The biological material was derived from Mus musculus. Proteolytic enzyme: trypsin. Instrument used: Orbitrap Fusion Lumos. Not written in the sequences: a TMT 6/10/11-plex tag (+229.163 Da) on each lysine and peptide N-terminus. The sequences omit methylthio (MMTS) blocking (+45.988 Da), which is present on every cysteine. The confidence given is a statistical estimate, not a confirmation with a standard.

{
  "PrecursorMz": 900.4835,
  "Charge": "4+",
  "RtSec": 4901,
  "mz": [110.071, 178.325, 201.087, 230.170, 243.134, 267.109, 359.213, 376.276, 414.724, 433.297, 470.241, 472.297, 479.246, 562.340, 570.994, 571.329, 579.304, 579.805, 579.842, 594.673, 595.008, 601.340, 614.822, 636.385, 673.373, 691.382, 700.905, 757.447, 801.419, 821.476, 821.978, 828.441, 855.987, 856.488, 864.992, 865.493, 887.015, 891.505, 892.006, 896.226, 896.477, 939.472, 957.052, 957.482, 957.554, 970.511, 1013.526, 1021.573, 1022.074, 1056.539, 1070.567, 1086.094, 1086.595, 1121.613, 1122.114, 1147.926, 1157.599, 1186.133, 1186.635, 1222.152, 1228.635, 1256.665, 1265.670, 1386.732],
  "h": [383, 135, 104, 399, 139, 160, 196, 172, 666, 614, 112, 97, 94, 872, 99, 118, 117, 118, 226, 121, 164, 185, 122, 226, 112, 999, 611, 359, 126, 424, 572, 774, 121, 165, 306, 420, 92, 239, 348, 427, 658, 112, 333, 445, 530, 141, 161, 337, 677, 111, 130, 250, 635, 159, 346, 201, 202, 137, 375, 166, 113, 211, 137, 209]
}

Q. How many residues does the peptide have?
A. Residue count: 26.

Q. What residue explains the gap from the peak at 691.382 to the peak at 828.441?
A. It works out to 137.059, which fits histidine (H) (residue mass 137.059).

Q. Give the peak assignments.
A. H immonium = 110.071 | int EA = 201.087 | cleaved tag = 230.170 | int LE = 243.134 | int EH = 267.109 | b1 = 359.213 | y1 = 376.276 | y5(2+) = 414.724 | y2 = 433.297 | y6-H2O(2+) = 470.241 | b2 = 472.297 | y6(2+) = 479.246 | y3 = 562.340 | b6-NH3(2+) = 571.329 | y8(2+) = 579.304 | y8(2+) 13C = 579.805 | b6(2+) = 579.842 | b3 = 601.340 | y9(2+) = 614.822 | b7(2+) = 636.385 | y4-H2O = 673.373 | y4 = 691.382 | b8(2+) = 700.905 | b9(2+) = 757.447 | b5 = 801.419 | b10(2+) = 821.476 | b10(2+) 13C = 821.978 | y5 = 828.441 | b11-H2O(2+) = 855.987 | b11-H2O(2+) 13C = 856.488 | b11(2+) = 864.992 | b11(2+) 13C = 865.493 | b12-H2O(2+) = 891.505 | b12-NH3(2+) = 892.006 | parent-NH3(4+) = 896.226 | parent-NH3(4+) 13C = 896.477 | y6-H2O = 939.472 | b13(2+) = 957.052 | y6 = 957.482 | b13(2+) 13C = 957.554 | b14(2+) = 1021.573 | b14(2+) 13C = 1022.074 | y7 = 1070.567 | b15(2+) = 1086.094 | b15(2+) 13C = 1086.595 | b16(2+) = 1121.613 | b16(2+) 13C = 1122.114 | y8 = 1157.599 | b17(2+) = 1186.133 | b17(2+) 13C = 1186.635 | y9 = 1228.635 | b19-NH3(2+) = 1256.665

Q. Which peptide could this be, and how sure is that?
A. {"Q(deam)LEAEKLELQSALEEAEASLEHEEGK": "99%"}

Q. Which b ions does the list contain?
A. b1, b2, b3, b5, b6, b7, b8, b9, b10, b11, b13, b14, b15, b16 and b17.

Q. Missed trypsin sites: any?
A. 1 (after K6).

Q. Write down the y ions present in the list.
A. y1, y2, y3, y4, y5, y6, y7, y8 and y9.

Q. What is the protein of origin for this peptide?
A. Myosin-7 (Myh7, Q91Z83), residues 1532 to 1557.